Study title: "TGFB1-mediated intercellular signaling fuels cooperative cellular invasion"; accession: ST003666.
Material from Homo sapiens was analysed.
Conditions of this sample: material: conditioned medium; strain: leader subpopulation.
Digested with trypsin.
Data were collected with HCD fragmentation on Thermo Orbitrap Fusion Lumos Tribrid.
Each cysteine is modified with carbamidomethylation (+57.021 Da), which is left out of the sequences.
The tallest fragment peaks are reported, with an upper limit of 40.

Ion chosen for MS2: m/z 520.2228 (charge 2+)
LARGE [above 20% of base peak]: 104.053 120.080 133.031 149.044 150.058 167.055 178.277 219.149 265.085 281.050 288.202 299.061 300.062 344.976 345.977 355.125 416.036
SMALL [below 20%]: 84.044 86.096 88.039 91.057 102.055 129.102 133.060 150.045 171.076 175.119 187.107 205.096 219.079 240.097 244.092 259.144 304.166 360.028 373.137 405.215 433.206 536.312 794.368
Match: FGVEQDVDM (99%)
Theoretical neutral mass: 1038.4328 Da
Explained intensity: 33%
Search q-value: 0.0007
Species: Homo sapiens
Neutral mass: 1038.431 Da
Specificity: one end was not made by the enzyme
Peak labels:
84.044  imm. E-H2O
88.039  imm. D
102.055  imm. E
104.053  imm. M
120.080  imm. F
150.058  y1
205.096  b2
265.085  y2
304.166  b3
355.125  int EQD-H2O
373.137  int EQD
405.215  a4
433.206  b4